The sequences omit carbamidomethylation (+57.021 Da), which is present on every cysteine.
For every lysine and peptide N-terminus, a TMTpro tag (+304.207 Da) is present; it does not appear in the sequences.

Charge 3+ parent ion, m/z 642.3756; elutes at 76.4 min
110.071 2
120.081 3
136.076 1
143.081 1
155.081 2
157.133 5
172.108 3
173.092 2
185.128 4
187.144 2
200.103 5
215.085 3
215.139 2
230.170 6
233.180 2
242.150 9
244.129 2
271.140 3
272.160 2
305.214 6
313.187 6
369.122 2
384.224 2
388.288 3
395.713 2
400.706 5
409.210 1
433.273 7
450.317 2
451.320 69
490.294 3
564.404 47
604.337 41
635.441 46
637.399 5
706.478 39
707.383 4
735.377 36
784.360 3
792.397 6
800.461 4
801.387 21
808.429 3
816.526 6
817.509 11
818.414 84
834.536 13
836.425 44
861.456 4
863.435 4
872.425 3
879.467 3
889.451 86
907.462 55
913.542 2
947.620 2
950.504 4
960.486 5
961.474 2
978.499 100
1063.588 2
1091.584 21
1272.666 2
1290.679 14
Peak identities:
y1 +K 451.320
y2 +L 564.404
y3 +A 635.441
y4 +A 706.478
y5 +Q 834.536
y6 +L 947.620
b1 +Q 433.273
b2 +G 490.294
b3 +N 604.337
b4 +M 735.377
b5 +T 836.425
b6 +A 907.462
b7 +A 978.499
b8 +L 1091.584
b10 +QA 1290.679
y5-NH3 817.509
b5-H2O 818.414
b6-H2O 889.451
b7-H2O 960.486
b7-NH3 961.474
b10-H2O 1272.666
a4 707.383
a5 808.429
a6 879.467
a7 950.504
a8 1063.588
internal AA 143.081
internal TA-H2O 155.081
internal AL-CO 157.133
internal QA-CO 172.108
internal TA 173.092
internal AL 185.128
internal QA 200.103
internal LQ 242.150
internal TAA 244.129
internal QAA 271.140
internal ALQ 313.187
internal AALQ 384.224
tag ion 305.214
Top candidate: QGNMTAALQAALK, 0.99
Modified residues: only the fixed ones
Monoisotopic mass: 1924.1061 Da
Explained intensity: 89%
Source protein: Actin-related protein 2/3 complex subunit 5 (Arpc5, Q4KLF8)
Species: Rattus norvegicus
Residues whose order the peaks leave open: none

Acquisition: The sample analysed here came from Rattus norvegicus. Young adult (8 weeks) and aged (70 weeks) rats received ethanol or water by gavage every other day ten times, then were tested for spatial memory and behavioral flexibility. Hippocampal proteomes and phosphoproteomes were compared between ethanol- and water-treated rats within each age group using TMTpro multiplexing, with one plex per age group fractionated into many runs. Protein digestion was performed with trypsin. The measurements were made on Q Exactive HF.